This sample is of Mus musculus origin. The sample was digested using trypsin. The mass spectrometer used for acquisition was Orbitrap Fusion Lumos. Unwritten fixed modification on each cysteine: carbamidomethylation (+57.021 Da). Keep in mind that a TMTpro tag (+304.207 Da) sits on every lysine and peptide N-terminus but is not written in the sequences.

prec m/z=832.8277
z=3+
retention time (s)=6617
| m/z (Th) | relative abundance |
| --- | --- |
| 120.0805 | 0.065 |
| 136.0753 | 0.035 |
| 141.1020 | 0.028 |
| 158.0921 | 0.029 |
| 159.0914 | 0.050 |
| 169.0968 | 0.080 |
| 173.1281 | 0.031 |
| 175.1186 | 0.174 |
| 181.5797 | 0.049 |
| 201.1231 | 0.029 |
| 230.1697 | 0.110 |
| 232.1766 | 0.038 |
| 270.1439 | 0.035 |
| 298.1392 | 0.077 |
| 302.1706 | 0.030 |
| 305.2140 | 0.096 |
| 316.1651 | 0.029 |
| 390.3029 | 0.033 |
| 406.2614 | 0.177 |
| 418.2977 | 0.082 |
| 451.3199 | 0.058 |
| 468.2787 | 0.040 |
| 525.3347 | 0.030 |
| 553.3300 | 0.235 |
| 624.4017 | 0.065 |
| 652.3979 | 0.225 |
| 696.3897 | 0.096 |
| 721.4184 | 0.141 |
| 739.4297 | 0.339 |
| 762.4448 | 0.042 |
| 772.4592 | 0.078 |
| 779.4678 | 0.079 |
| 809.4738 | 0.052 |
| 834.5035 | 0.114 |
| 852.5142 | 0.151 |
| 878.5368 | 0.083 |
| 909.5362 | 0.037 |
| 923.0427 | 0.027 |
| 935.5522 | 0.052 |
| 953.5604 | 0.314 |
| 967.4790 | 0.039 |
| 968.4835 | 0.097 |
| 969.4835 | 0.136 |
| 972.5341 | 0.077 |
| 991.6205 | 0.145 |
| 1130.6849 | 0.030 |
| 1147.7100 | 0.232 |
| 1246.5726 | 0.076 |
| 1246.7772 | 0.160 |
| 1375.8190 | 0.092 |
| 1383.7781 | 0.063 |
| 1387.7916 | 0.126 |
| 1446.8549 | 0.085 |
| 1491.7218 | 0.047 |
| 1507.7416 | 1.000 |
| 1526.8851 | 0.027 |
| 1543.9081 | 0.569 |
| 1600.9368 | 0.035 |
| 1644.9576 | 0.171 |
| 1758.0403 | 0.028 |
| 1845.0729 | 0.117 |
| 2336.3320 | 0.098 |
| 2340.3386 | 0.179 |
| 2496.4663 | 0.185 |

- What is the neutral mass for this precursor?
  (m/z − 1.00728) × 3 = 2495.461 Da.

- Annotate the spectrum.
  imm. F 120.08
PA-CO internal 141.10
y1-NH3 158.09
PA internal 169.10
SI-CO internal 173.13
y1 175.12
SI internal 201.12
TPA internal 270.14
PAE internal 298.14
SIT internal 302.17
intact tag 305.21
b1 406.26
a2 525.33
b2 553.33
a3 624.40
b3 652.40
b4-H2O 721.42
b4 739.43
y4-NH3 762.44
y12++ 772.46
y4 779.47
b5-H2O 834.50
b5 852.51
y5 878.54
y15++ 923.04
b6-H2O 935.55
b6 953.56
y6 991.62
y8-NH3 1130.68
y8 1147.71
y9 1246.78
y10 1375.82
y11 1446.85
y12-NH3 1526.89
y12 1543.91
b13-H2O 1600.94
y13 1644.96
y14 1758.04
y15 1845.07
prec 2496.47

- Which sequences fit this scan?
  TFVSITPAEVGVLVGKDR
Confidence in the match: 99%
Probable co-eluting peptide: LYDLYWQAMR, charge 2, m/z 831.94; its peaks: b3 696.39, b4 809.47, y7 967.48, b5 972.53